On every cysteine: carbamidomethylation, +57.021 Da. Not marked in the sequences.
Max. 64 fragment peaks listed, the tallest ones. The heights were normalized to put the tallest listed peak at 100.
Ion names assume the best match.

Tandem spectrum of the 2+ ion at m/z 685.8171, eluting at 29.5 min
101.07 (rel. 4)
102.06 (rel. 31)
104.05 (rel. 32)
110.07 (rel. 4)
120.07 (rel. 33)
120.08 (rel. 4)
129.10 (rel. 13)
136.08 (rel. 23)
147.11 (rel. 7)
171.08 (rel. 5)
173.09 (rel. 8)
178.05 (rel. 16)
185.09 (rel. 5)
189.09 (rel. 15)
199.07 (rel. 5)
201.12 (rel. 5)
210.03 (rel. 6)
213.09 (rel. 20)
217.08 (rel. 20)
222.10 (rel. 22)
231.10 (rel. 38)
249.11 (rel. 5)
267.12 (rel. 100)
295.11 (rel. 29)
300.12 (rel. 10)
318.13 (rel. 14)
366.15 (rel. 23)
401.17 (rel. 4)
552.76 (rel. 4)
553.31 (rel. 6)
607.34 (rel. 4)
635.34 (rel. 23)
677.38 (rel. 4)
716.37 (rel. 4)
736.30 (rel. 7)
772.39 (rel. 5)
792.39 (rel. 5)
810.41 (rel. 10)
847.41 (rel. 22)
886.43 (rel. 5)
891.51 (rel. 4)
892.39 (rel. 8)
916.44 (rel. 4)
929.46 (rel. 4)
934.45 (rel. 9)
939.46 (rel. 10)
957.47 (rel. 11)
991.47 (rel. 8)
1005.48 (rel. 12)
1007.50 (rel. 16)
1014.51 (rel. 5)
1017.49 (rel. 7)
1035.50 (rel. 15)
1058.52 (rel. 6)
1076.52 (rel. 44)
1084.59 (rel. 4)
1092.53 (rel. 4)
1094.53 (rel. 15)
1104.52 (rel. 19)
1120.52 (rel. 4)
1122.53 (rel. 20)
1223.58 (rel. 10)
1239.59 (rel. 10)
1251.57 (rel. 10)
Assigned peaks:
120.07 y1
249.11 y2
736.30 y7
1005.48 y9
1076.52 y10
1239.59 y11
295.11 b2
366.15 b3
635.34 b5
847.41 b7
934.45 b8
1035.50 b9
1122.53 b10
1251.57 b11
102.06 y1-H2O
231.10 y2-H2O
318.13 y3-H2O
1058.52 y10-H2O
916.44 b8-H2O
1017.49 b9-H2O
1104.52 b10-H2O
552.76 b10-H2O²⁺
267.12 a2
607.34 a5
1007.50 a9
1094.53 a10
1223.58 a11
171.08 int. ST-H2O
185.09 int. PD-CO
189.09 int. ST
199.07 int. SE-H2O
213.09 int. PD
217.08 int. SE
300.12 int. PDS
401.17 int. PDST
104.05 M immonium
136.08 Y immonium
Likeliest peptide: MYALRPDSTSET [very high, 99%]
PTMs: none
Explained intensity: 78%
Cleavages seen: 9 of 11
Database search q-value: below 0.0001
Precursor neutral mass: 1369.620 Da
Residues whose order the peaks leave open: L4-R5, P6-D7

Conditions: The sample analysed here came from Fusarium graminearum. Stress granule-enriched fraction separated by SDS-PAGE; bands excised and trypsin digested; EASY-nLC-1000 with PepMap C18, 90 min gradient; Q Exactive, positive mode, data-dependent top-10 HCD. Digestion of the proteins employed trypsin. Instrument | Q Exactive.